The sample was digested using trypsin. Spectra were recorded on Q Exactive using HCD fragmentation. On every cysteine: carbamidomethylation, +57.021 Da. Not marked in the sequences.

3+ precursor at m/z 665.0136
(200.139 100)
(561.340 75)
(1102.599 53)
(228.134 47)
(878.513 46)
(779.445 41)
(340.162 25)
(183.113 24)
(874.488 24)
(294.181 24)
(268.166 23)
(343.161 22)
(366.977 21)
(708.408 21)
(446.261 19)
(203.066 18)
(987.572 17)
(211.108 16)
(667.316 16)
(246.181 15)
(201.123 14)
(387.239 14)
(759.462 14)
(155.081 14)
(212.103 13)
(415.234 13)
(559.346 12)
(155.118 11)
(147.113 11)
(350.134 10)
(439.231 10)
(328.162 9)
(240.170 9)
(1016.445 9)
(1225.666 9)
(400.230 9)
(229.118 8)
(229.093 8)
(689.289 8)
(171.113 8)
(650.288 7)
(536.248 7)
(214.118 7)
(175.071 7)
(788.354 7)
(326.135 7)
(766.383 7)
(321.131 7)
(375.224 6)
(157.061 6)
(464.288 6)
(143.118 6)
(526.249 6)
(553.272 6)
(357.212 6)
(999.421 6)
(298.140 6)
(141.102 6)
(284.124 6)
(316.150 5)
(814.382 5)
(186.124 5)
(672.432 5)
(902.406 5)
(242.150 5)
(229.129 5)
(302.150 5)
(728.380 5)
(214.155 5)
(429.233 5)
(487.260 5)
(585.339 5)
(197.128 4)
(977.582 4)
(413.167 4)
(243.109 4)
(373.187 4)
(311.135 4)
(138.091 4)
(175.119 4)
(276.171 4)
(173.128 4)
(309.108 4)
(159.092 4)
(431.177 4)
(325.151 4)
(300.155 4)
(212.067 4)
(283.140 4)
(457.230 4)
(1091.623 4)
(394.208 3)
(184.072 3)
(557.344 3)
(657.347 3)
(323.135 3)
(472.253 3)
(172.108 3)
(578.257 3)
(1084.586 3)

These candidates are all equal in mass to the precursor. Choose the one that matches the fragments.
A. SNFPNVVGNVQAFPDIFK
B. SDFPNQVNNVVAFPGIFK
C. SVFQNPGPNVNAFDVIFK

B, sequence SDFPNQVNNVVAFPGIFK.

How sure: 99%
Ions assigned: [(147.113, "y1"), (175.071, "a2"), (203.066, "b2"), (268.166, "internal PGI"), (276.171, "y2-H2O"), (294.181, "y2"), (302.150, "internal FPG"), (328.162, "internal VNN"), (340.162, "internal PNQ"), (350.134, "b3"), (373.187, "internal AFPG"), (415.234, "internal VAFP"), (439.231, "internal PNQV"), (464.288, "y4"), (553.272, "internal PNQVN"), (561.340, "y5"), (667.316, "internal PNQVNN"), (689.289, "b6"), (708.408, "y6"), (779.445, "y7"), (788.354, "b7"), (878.513, "y8"), (902.406, "b8"), (977.582, "y9"), (999.421, "b9-NH3"), (1016.445, "b9"), (1091.623, "y10")]
Looks chimeric with: NLDLDSIIAEVK/2 at m/z 665.37, with b2 228.134, y2 246.181, b3 343.161, y3 375.224, y4 446.261, y5 559.346, y6 672.432, y7 759.462, y8 874.488, y9 987.572, y10 1102.599